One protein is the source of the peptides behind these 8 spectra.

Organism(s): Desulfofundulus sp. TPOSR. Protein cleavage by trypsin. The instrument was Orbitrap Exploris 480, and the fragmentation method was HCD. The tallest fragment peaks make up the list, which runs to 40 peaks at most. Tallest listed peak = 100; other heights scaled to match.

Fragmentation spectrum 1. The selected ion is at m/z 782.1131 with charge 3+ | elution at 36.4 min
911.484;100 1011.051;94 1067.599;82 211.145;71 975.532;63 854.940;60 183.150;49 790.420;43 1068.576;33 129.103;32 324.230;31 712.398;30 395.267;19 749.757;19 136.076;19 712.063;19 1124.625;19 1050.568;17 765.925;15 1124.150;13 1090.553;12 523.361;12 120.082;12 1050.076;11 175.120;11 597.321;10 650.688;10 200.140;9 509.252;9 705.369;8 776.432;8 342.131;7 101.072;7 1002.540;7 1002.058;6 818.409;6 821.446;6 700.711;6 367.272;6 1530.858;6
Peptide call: PLLAKIEGIYRPILEENGYR
Est. probability: 99%
Alternative assignments: none close
Fragment ions: 136.076 imm. Y | 175.120 y1+ | 183.150 a2+ | 200.140 internal AK | 211.145 b2+ | 324.230 b3+ | 367.272 a4+ | 395.267 b4+ | 509.252 y4+ | 523.361 b5+ | 705.369 y11++ | 712.063 y18+++ | 712.398 y18+++ 13C | 749.757 y19+++ | 776.432 prec-NH3+++ | 790.420 y13++ | 854.940 y14++ | 911.484 y15++ | 975.532 y16++ | 1002.058 y17-H2O++ | 1002.540 y17-NH3++ | 1011.051 y17++ | 1067.599 y18++ | 1090.553 y9+ | 1124.150 y19++

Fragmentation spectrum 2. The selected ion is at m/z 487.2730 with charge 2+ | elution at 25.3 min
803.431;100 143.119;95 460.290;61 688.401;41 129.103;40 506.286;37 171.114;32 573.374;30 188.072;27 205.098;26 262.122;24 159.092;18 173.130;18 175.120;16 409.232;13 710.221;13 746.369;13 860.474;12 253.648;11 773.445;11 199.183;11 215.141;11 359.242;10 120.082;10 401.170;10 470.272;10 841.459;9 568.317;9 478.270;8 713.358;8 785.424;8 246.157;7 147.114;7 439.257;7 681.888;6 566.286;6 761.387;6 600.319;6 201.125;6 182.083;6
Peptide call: GLDDITLAR
Est. probability: 99%
Alternative assignments: none close
Fragment ions: 143.119 a2+ | 171.114 b2+ | 175.120 y1+ | 215.141 internal IT | 246.157 y2+ | 359.242 y3+ | 401.170 b4+ | 460.290 y4+ | 478.270 prec-H2O++ | 573.374 y5+ | 688.401 y6+ | 785.424 y7-H2O+ | 803.431 y7+

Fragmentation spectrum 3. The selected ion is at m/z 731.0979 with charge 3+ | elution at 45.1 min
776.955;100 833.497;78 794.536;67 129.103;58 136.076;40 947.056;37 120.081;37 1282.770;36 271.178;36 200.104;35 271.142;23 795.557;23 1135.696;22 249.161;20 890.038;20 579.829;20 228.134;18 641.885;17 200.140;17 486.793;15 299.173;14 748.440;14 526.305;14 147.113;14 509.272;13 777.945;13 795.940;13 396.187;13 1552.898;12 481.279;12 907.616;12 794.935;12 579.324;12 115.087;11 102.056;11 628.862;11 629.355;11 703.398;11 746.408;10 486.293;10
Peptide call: AAGVNLLGNVFNNIPRPLLAK
Est. probability: 99%
Alternative assignments: none close
Fragment ions: 115.087 a2+ | 120.081 imm. F | 129.103 y1-H2O+ | 147.113 y1+ | 200.104 b3+ | 200.140 y2-H2O+ | 228.134 internal NL | 271.142 internal GVN | 271.178 a4+ | 299.173 b4+ | 396.187 b5-NH3+ | 509.272 b6-NH3+ | 526.305 b6+ | 641.885 y11++ | 748.440 y13++ | 776.955 y14++ | 794.536 y7+ | 833.497 y15++ | 890.038 y16++ | 907.616 y8+ | 947.056 y17++ | 1135.696 y10+ | 1282.770 y11+ | 1552.898 y14+

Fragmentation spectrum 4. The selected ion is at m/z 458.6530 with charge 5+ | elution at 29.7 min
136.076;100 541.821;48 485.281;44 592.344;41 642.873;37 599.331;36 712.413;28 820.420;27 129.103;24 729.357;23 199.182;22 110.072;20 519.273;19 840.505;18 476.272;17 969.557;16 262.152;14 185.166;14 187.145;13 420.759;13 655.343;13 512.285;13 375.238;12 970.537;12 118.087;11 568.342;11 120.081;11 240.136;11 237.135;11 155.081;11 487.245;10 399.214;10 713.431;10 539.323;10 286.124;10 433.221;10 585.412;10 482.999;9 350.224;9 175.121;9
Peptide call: ILVHYDTYTTIEKISHLSR
Est. probability: 99%
Alternative assignments: none close
Fragment ions: 110.072 imm. H | 136.076 imm. Y | 175.121 y1+ | 199.182 a2+ | 237.135 internal VH | 262.152 y2+ | 375.238 y3+ | 420.759 y7++ | 476.272 y8-H2O++ | 485.281 y8++ | 541.821 y9++ | 592.344 y10++ | 599.331 y5+ | 642.873 y11++ | 655.343 y16+++ | 712.413 y6+ | 840.505 y7+ | 969.557 y8+

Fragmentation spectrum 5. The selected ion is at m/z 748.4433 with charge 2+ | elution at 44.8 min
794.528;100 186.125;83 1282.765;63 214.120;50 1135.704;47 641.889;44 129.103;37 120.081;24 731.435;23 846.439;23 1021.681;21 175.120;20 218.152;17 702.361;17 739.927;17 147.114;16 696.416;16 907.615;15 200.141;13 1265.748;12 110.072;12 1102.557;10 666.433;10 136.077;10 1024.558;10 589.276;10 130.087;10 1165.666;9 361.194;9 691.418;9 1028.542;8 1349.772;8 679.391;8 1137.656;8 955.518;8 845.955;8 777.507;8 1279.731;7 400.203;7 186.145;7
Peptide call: NVFNNIPRPLLAK
Est. probability: 99%
Alternative assignments: none close
Fragment ions: 120.081 imm. F | 129.103 y1-H2O+ | 130.087 y1-NH3+ | 147.114 y1+ | 186.125 a2+ | 200.141 y2-H2O+ | 214.120 b2+ | 218.152 y2+ | 361.194 b3+ | 589.276 b5+ | 641.889 y11++ | 691.418 y12++ | 702.361 b6+ | 739.927 prec-NH3++ | 777.507 y7-NH3+ | 794.528 y7+ | 907.615 y8+ | 955.518 b8+ | 1135.704 y10+ | 1137.656 a10+ | 1165.666 b10+ | 1265.748 y11-NH3+ | 1282.765 y11+ | 1349.772 b12+

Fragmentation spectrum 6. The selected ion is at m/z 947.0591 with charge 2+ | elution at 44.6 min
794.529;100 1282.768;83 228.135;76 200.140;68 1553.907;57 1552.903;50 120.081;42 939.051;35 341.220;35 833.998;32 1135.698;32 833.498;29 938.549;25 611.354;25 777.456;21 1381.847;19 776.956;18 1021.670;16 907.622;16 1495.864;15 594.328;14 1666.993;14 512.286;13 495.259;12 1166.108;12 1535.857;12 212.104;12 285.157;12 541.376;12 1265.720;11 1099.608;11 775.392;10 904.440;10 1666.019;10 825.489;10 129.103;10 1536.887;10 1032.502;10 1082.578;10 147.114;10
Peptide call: NLLGNVFNNIPRPLLAK
Est. probability: 99%
Alternative assignments: none close
Fragment ions: 120.081 imm. F | 129.103 y1-H2O+ | 147.114 y1+ | 200.140 a2+ | 228.135 b2+ | 285.157 internal LGN | 341.220 b3+ | 495.259 b5-NH3+ | 512.286 b5+ | 541.376 y5+ | 594.328 b6-NH3+ | 611.354 b6+ | 776.956 y14++ | 777.456 y14++ 13C | 794.529 y7+ | 833.498 y15++ | 833.998 y15++ 13C | 907.622 y8+ | 938.549 prec-NH3++ | 939.051 prec-NH3++ 13C | 1082.578 b10-NH3+ | 1135.698 y10+ | 1282.768 y11+ | 1381.847 y12+ | 1552.903 y14+ | 1553.907 y14+ 13C

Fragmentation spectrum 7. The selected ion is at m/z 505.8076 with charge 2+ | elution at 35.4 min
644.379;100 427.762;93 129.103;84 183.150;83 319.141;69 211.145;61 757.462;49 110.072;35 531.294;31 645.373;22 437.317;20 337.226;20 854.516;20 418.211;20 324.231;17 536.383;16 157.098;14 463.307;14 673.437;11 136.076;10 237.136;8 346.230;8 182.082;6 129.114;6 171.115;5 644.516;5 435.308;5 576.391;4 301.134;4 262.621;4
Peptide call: GVPLILVHY
Est. probability: 99%
Alternative assignments: none close
Fragment ions: 110.072 imm. H | 129.103 a2+ | 136.076 imm. Y | 157.098 b2+ | 182.082 y1+ | 183.150 internal PL-CO | 211.145 internal PL | 237.136 internal VH | 319.141 y2+ | 324.231 internal PLI | 418.211 y3+ | 427.762 y7++ | 437.317 internal PLIL | 463.307 internal ILVH | 531.294 y4+ | 536.383 internal PLILV | 644.379 y5+ | 673.437 internal PLILVH | 757.462 y6+ | 854.516 y7+

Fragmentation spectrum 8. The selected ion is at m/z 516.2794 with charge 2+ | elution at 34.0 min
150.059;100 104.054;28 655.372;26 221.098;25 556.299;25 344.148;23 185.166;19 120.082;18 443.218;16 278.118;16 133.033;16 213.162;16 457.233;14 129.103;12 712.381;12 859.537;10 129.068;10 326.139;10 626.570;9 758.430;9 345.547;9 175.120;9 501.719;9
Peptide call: LVEDVVVGAM
Est. probability: 99%
Alternative assignments: none close
Fragment ions: 104.054 imm. M | 129.068 internal GA | 150.059 y1+ | 185.166 a2+ | 213.162 b2+ | 221.098 y2+ | 278.118 y3+ | 326.139 internal VED-H2O | 344.148 internal VED | 443.218 internal VEDV | 457.233 b4+ | 556.299 b5+ | 655.372 b6+

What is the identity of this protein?
DRTGG domain-containing protein (SAMN02745219_01242, A0A1M6EMC6, Desulfofundulus thermosubterraneus).

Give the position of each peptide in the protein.
GLDDITLAR (119-127), AAGVNLLGNVFNNIPRPLLAK (157-177), NLLGNVFNNIPRPLLAK (161-177), NVFNNIPRPLLAK (165-177), PLLAKIEGIYRPILEENGYR (173-192), LVEDVVVGAM (229-238), GVPLILVHY (296-304), ILVHYDTYTTIEKISHLSR (300-318).

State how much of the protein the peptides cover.
Sequence coverage is 22% (78 of 349 residues).